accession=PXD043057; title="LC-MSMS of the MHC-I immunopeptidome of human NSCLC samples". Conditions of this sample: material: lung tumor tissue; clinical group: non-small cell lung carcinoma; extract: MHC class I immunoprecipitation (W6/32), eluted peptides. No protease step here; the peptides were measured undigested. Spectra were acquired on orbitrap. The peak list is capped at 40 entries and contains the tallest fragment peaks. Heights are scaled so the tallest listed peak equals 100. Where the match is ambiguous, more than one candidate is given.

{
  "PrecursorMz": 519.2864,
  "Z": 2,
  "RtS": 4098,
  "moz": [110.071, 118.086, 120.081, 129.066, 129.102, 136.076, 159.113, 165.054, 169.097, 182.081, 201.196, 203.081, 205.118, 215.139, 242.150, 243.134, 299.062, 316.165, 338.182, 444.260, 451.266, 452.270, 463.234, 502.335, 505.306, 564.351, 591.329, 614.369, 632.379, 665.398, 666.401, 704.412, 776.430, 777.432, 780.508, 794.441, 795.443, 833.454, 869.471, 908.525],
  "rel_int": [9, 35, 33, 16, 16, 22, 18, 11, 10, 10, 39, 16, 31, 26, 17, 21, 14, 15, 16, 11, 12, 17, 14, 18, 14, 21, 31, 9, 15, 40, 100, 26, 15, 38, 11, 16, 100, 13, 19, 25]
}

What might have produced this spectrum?
KPAFFLESV (0.99)

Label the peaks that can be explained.
y1 (118.086), imm. F (120.081), y2 (205.118), b5 (591.329), b6 (704.412), b7 (833.454), b4 (444.260)